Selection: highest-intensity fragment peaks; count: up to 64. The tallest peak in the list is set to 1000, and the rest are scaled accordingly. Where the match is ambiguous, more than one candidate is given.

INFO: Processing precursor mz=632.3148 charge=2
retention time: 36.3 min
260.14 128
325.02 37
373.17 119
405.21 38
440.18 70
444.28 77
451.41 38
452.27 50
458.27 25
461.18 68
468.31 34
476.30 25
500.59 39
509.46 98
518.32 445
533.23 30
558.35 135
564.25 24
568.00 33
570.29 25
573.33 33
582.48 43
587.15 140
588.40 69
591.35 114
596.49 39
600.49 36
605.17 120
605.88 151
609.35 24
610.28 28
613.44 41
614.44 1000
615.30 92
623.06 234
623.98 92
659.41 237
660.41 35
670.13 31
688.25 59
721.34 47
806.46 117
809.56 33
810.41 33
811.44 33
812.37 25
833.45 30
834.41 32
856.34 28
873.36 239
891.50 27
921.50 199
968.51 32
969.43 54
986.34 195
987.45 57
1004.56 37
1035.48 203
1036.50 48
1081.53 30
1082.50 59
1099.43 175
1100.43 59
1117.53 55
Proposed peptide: EVNDM(ox)TNALLK
Estimated confidence: high
Formula: C52H90N14O20S; Monoisotopic mass: 1262.6177 Da; Explained intensity: 53%; Bond coverage: 8 of 10; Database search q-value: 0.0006; Organism: Butyrivibrio fibrisolvens; Neutral mass: 1262.615 Da
Peak identities: 260.14 is y2 | 373.17 is y3 | 440.18 is b4-H2O | 444.28 is y4 | 458.27 is b4 | 461.18 is y8 2+ | 509.46 is y9-H2O 2+ | 518.32 is y9 2+ | 558.35 is y5 | 587.15 is b5-H2O | 605.17 is b5 | 623.06 is precursor-H2O 2+ | 659.41 is y6 | 660.41 is y6 13C | 688.25 is b6-H2O | 806.46 is y7 | 873.36 is b8-H2O | 921.50 is y8 | 986.34 is b9-H2O | 1035.48 is y9 | 1036.50 is y9 13C | 1099.43 is b10-H2O

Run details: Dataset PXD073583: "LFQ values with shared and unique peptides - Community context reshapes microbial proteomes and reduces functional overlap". Synthetic consortia of gut-derived bacteria were grown as single cultures, pairwise cultures and four-member communities in YCFA medium with wheat straw fiber or fructose as the carbon source. Proteomes of cell pellets and supernatants were profiled to test how community partners, versus carbon source, shape each species' protein abundance and functional overlap. Recorded for this sample: medium: YCFA medium. The proteins were cleaved with trypsin. The method of fragmentation was CID. Fragments were measured at unit resolution, so match them within 0.5 m/z.